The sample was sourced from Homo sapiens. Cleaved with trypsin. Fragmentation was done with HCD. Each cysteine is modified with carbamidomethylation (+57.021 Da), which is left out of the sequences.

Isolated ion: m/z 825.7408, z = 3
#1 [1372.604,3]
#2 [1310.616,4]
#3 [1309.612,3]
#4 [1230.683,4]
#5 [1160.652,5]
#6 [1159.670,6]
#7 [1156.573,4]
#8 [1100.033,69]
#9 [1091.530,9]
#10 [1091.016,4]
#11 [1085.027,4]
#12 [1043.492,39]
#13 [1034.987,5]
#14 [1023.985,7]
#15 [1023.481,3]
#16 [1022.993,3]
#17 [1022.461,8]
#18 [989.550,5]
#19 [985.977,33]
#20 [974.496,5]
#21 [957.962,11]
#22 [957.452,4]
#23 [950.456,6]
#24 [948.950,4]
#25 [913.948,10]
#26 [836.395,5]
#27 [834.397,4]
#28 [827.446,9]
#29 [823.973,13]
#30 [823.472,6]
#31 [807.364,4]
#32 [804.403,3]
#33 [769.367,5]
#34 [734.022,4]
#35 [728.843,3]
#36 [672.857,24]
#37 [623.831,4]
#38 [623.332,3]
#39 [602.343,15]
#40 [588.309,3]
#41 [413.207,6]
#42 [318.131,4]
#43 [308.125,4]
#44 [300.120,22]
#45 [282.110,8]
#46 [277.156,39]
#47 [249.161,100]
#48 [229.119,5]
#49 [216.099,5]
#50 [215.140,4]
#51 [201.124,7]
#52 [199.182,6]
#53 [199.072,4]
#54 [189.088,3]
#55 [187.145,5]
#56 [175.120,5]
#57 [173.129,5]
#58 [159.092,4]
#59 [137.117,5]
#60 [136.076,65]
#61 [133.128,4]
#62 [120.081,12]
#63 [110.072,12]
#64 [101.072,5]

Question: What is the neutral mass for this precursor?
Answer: 2474.201 Da, the result of (m/z minus 1.00728) times 3.

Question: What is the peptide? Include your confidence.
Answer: YILDGSGYFDVRDKEDQWIR (prob. 99%)

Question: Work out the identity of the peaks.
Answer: 101.072 is imm. Q; 120.081 is imm. F; 136.076 is imm. Y; 159.092 is imm. W; 175.120 is y1; 201.124 is int(LD-CO); 229.119 is int(LD); 249.161 is a2; 277.156 is b2; 308.125 is int(SGY); 602.343 is y4; 672.857 is y10++; 913.948 is y14++; 948.950 is y15-NH3++; 985.977 is y16++; 1043.492 is y17++; 1091.016 is y18-H2O++; 1100.033 is y18++; 1156.573 is y19++

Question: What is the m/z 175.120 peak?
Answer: The signal at m/z 175.120 corresponds to y1, namely the last residue (R), charge 1+.

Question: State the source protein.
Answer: Acireductone dioxygenase (ADI1, Q9BV57), residues 97 to 116.

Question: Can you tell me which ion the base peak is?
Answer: m/z 249.161: a2, the first 2 residues (YI), charge 1+, minus CO.

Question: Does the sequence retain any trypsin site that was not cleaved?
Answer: Uncut after R12 and K14; total 2.